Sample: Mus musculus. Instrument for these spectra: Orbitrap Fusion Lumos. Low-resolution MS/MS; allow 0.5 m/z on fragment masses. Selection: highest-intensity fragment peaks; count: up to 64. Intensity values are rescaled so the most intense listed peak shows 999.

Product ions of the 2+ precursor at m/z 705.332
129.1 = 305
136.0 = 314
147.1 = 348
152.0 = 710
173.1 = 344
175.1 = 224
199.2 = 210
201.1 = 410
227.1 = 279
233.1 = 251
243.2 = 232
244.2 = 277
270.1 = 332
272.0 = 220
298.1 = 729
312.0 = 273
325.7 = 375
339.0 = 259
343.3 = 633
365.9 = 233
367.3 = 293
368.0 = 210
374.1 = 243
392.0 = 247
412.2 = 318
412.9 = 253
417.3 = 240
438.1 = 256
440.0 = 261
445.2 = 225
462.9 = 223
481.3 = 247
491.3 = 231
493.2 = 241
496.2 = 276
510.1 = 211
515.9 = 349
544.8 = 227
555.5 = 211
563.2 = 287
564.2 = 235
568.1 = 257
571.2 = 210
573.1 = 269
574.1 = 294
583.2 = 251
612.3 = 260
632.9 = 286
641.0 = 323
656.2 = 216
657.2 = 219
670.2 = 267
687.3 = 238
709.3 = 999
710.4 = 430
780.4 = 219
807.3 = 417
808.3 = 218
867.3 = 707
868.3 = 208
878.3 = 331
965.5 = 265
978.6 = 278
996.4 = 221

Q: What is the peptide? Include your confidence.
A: DSLESAPSLS(+79.97)PVK (prob. 99%)

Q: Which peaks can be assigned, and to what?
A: 129.1 -> y1-H2O+ | 147.1 -> y1+ | 175.1 -> a2+ | 298.1 -> b3-H2O+ | 343.3 -> y3+ | 412.2 -> y4-H3PO4+ | 417.3 -> a4+ | 440.0 -> y8++ | 445.2 -> b4+ | 493.2 -> y4-NH3+ | 510.1 -> y4+ | 555.5 -> y11-H3PO4++ | 612.3 -> y6-H3PO4+ | 709.3 -> y7-H3PO4+ | 710.4 -> y6+ | 807.3 -> y7+ | 808.3 -> y7+ 13C | 878.3 -> y8+ | 965.5 -> y9+

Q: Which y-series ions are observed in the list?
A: y1, y3, y4, y6, y7, y8 and y9.

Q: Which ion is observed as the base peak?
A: Identity of m/z 709.3: y7-H3PO4+ - the last 7 residues (PSLSPVK), charge 1+ after loss of phosphoric acid.